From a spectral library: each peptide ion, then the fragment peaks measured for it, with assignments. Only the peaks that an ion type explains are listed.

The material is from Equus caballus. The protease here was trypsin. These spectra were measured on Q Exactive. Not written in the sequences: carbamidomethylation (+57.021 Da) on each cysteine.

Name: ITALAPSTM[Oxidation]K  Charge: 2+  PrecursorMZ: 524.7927
    129.103 = 33 "y1-18"
    130.087 = 12 "y1-17"
    141.103 = 10 "AP-28 internal"
    145.098 = 17 "TA-28 internal"
    147.114 = 23 "y1"
    157.134 = 26 "AL-28 internal"
    169.098 = 7 "AP internal"
    173.093 = 31 "TA internal"
    185.093 = 7 "PS internal"
    185.129 = 24 "AL internal"
    187.145 = 63 "a2"
    197.129 = 100 "b2-18"
    215.140 = 35 "b2"
    230.151 = 7 "y2-64"
    268.130 = 9 "PST-18 internal"
    268.167 = 65 "b3-18"
    286.140 = 8 "PST internal"
    286.178 = 45 "b3"
    294.149 = 19 "y2"
    331.199 = 10 "y3-64"
    357.214 = 10 "TALA internal"
    378.165 = 9 "y3-17"
    395.198 = 18 "y3"
    418.231 = 9 "y4-64"
    433.176 = 8 "PSTM[Oxidation] internal"
    468.247 = 15 "y9^2"
    482.230 = 8 "y4"
    515.285 = 73 "y5-64"
    561.274 = 7 "y5-18"
    579.283 = 74 "y5"
    586.323 = 33 "y6-64"
    650.319 = 30 "y6"
    699.406 = 12 "y7-64"
    763.402 = 9 "y7"
    770.443 = 33 "y8-64"
    834.440 = 15 "y8"
    871.492 = 14 "y9-64"
    935.486 = 9 "y9"
Posterior probability: 99%